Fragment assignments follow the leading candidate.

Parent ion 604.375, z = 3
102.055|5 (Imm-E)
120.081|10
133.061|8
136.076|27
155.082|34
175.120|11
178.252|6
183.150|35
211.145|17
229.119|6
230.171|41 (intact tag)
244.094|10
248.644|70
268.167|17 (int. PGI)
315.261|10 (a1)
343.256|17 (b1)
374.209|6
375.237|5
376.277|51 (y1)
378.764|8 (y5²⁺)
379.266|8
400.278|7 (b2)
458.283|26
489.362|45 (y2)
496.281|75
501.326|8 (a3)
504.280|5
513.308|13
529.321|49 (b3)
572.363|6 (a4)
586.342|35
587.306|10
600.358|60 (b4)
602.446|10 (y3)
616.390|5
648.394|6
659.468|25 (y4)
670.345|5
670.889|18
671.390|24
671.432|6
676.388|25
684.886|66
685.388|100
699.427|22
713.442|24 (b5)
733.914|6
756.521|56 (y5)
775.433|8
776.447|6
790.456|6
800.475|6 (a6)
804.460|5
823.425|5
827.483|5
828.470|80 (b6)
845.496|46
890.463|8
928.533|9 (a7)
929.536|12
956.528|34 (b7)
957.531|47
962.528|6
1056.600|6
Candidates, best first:
  (+229.16)-LGEALDQVPGIIK(+229.16) | firm, 99%
Modified residues: a TMT 6/10/11-plex tag on the N-terminus and a TMT 6/10/11-plex tag on K13
Calculated mass: 1810.0970 Da
Intensity explained: 40%
Cleavages seen: 12 of 12
Probable second peptide in the scan: (+229.16)-LGEFM(+15.99)VDSALESLR [z=3] - 175.12 -> y1; 375.24 -> y3; 504.28 -> y4; 676.39 -> b4; 775.43 -> y7; 823.43 -> b5; 890.46 -> y8

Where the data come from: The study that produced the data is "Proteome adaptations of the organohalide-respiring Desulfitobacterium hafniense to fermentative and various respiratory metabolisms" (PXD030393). The sample was sourced from Desulfitobacterium hafniense DCB-2. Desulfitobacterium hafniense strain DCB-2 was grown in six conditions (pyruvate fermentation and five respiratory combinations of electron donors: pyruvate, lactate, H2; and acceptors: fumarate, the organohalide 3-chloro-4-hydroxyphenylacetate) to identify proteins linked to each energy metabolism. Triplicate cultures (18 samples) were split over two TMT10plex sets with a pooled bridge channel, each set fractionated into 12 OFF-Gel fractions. The sample: strain: DCB-2; material: cells; extract: OFF-Gel peptide fraction; fraction: 01. Proteins were digested with trypsin. Fragmentation was carried out by HCD, with Orbitrap Fusion Lumos as the instrument.